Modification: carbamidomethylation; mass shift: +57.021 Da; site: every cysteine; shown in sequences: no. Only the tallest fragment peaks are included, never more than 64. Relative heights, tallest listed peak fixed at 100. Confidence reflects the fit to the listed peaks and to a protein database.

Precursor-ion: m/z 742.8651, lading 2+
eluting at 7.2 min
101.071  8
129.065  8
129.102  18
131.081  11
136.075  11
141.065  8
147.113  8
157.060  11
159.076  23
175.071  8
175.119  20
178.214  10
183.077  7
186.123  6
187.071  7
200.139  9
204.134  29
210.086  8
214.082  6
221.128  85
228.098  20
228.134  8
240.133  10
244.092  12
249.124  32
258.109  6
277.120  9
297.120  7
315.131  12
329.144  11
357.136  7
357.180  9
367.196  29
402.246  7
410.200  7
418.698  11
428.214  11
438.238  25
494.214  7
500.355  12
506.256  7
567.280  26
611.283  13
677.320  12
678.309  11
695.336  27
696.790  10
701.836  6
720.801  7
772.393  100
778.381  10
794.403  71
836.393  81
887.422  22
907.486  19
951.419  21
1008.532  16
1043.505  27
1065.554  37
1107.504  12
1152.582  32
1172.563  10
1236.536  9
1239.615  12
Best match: ASSSSGTIVQEAYGK (confidence 0.99)
Chemical formula: C62H101N17O25 | Calculated mass: 1483.7155 Da | Matched intensity: 47% | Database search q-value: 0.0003 | Measured neutral mass: 1483.716 Da
Peak assignments:
794.403 → y7
1065.554 → y10
1152.582 → y11
367.196 → y3
204.134 → y2
695.336 → y6
567.280 → y5
438.238 → y4
159.076 → b2
228.098 → b3-H2O
907.486 → y8
129.102 → y1-H2O
1008.532 → y9
1239.615 → y12
315.131 → b4-H2O
677.320 → y6-H2O
329.144 → internal QEA
428.214 → internal VQEA
157.060 → internal SS-H2O
136.075 → Imm-Y
678.309 → y6-NH3
131.081 → a2
200.139 → internal VQ-CO
101.071 → Imm-Q
228.134 → internal VQ
147.113 → y1
175.071 → internal SS
141.065 → b2-H2O
258.109 → internal QE
186.123 → y2-H2O

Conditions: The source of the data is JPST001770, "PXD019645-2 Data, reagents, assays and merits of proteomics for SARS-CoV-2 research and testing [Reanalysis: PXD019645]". The proteins had been digested by trypsin. Spectrometer: Orbitrap Fusion Lumos.